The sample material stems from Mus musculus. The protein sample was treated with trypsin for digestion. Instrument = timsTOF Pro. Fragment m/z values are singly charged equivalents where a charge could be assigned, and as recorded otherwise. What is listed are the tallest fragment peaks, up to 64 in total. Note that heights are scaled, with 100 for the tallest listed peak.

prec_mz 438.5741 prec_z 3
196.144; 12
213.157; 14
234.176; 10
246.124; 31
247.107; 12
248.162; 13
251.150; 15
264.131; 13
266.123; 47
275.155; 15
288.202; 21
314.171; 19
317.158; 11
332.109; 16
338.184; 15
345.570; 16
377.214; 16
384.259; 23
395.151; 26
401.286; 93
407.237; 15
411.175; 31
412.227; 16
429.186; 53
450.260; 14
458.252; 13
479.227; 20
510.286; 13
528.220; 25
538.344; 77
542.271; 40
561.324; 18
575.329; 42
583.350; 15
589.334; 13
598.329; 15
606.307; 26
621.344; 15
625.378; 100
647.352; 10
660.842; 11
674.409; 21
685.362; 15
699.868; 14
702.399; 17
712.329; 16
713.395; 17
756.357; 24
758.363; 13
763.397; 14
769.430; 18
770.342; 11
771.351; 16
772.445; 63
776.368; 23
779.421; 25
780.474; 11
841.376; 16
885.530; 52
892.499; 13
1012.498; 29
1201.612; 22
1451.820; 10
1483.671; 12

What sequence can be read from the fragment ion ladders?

Precursor record: m/z 438.5741 | charge 3+ | neutral mass 1312.700 Da.

For the y series, read from the C-terminus and start from water plus a proton (19.018):
y2 288.202: +269.184 = a gap that fits L/I + R (order open)
y3 401.286: +113.084 = L/I
y4 538.344: +137.058 = H
y5 625.378: +87.034 = S
y6 772.445: +147.067 = F
y7 885.530: +113.085 = L/I
From the last y ion up to MH+: 428.18 = a gap (residues unknown)

Starting from a proton (1.007), the b series reads from the N-terminus:
b2 266.123: +265.116 = a gap that fits H + Q (order open)
b3 429.186: +163.063 = Y
b4 542.271: +113.085 = L/I
b6 776.368: +234.097 = a gap that fits A + Y, or F + S, or H + P (order open)

Partial sequence: [gap 265.116]YLFSHL[gap 269.184]. Any L could be I.

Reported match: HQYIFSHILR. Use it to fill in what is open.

HQ accounts for the 265.116 gap (calc. 265.117).
LR accounts for the 269.184 gap (calc. 269.185).
Whole peptide: calculated 1312.704 Da, measured 1312.700.

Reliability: confident
Matched peaks:
251.15: internal-HI
266.12: b2
288.20: y2
338.18: internal-SHI
384.26: y3-NH3
401.29: y3
411.18: b3-H2O
429.19: b3
538.34: y4
542.27: b4
625.38: y5
758.36: b6-H2O
772.45: y6
776.37: b6
885.53: y7